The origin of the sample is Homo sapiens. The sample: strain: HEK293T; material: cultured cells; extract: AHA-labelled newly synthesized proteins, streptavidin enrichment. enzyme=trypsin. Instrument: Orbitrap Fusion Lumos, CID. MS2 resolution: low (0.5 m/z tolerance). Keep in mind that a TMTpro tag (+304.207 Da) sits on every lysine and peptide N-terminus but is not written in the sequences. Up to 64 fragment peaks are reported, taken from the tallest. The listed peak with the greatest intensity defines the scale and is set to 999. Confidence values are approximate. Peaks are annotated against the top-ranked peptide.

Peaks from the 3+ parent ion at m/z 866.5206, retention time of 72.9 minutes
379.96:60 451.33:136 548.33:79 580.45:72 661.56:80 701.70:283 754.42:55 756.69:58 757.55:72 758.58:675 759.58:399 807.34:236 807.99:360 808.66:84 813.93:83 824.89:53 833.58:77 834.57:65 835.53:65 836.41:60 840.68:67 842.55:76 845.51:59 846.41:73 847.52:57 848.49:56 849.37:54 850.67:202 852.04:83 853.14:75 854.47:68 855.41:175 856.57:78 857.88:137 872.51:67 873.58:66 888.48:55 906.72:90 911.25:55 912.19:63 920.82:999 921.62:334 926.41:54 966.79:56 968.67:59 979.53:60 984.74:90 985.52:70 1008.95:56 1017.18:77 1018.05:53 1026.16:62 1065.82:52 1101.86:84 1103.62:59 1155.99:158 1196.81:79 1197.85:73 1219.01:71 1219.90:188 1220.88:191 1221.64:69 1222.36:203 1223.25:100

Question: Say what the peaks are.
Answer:
451.33 y1 +K
661.56 y3 +PL
758.58 y4 +P
984.74 y6 +LL
1196.81 y8 +PD
580.45 b2 +QF
872.51 b4 +YE
701.70 b6(2+) +PK
807.34 b8(2+) +PD
920.82 b10(2+) +LL
759.58 y4 iso1
1197.85 y8 iso1

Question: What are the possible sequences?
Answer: QFYEPKPDLLPPLK [99%]

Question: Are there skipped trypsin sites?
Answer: There are none.

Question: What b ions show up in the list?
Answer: b2, b4, b6, b8 and b10.

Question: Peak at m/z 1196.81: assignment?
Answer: The ion at m/z 1196.81 is y8, corresponding to the last 8 residues (PDLLPPLK), charge 1+.